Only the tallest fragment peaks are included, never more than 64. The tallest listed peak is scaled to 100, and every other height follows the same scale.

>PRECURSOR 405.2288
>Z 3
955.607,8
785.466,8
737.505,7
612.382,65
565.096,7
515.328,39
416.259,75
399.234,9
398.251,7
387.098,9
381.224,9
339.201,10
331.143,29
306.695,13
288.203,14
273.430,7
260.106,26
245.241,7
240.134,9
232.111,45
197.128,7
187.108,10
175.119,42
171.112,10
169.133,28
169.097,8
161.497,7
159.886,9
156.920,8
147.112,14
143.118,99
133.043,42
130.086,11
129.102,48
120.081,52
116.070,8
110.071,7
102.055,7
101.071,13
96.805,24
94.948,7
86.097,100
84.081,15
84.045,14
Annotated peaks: Imm-Q-NH3 (84.045), Imm-L/I (86.097), Imm-Q (101.071), Imm-C(cam) (133.043), a2 (143.118), int(PV-CO) (169.133), b2 (171.112), y1 (175.119), int(PV) (197.128), int(C[Carbamidomethyl]V-CO) (232.111), int(C[Carbamidomethyl]V) (260.106), y2 (288.203), y5^2+ (306.695), b3 (331.143), y3-H2O (398.251), y3-NH3 (399.234), y3 (416.259), y4 (515.328), y5 (612.382)
Leading candidate: GLC[Carbamidomethyl]VATPVQLR (very strong, 99%)
Elemental formula: C52H92N16O15S; Calculated mass: 1212.6649 Da; Precursor error: -0.3 ppm; Share of listed intensity explained: 68%; Backbone bonds with an ion: 7 of 10; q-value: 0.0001; Order not shown by the fragments: G1-L2, V4-T6

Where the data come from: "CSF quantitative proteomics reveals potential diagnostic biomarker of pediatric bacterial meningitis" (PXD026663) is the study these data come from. The sample under study is from Homo sapiens. Recorded for this sample: material: cerebrospinal fluid. Protease for the digest: trypsin. Note that the instrument was Q Exactive. Peaks come from MaxQuant's processed lists, in which most multiply charged fragments are given as 1+.